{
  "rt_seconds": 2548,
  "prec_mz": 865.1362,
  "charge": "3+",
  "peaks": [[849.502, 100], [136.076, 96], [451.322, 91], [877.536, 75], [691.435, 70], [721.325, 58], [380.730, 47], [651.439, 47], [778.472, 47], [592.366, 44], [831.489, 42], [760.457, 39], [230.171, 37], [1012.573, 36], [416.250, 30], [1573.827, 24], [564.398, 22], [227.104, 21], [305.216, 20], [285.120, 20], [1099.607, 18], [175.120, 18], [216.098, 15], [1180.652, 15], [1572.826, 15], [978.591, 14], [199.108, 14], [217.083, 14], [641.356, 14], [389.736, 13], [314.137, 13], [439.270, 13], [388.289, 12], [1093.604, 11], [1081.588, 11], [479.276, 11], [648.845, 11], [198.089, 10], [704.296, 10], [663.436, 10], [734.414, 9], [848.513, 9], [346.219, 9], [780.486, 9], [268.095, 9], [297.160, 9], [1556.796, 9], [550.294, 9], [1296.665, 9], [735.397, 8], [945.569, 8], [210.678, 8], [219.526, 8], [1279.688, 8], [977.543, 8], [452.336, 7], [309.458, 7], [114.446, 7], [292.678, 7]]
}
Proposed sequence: [+304.2071]-SSLVSAYSQSVSDTPESIK[+304.2071] (99%)
PTMs: a TMTpro tag on the N-terminus and a TMTpro tag on K19
Molecular formula: C100[13C]14H187N23[15N]4O40
Mass error: +3.4 ppm
Matched intensity: 68%
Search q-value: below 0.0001
Protein: Double zinc ribbon and ankyrin repeat-containing protein 1 (Dzank1, Q8C008)
Species: Mus musculus
Stretches of unproven order: S1-S2, Q9-S10
Explained peaks:
ion	m/z
imm(Y)	136.08
int SQ-H2O	198.09
int TP	199.11
int SQ	216.10
int DT	217.08
int PE	227.10
whole tag	305.22
int DTP	314.14
y5++	439.27
y1+	451.32
b2+	479.28
y2+	564.40
b3+	592.37
y3+	651.44
a4+	663.44
b4+	691.44
b5-H2O+	760.46
b5+	778.47
y4+	780.49
b6-H2O+	831.49
b6+	849.50
y5+	877.54
y6+	978.59
b7+	1012.57
b8-H2O+	1081.59
y7+	1093.60
b8+	1099.61
y8+	1180.65
y9+	1279.69
b10-H2O+	1296.67

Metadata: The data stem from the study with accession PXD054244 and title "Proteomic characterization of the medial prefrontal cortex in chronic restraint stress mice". Sample origin: Mus musculus. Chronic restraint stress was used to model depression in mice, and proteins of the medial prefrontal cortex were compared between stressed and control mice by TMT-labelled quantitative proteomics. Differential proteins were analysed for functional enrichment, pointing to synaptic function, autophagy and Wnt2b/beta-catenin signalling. Digest: trypsin. Recorded on Orbitrap Fusion Lumos.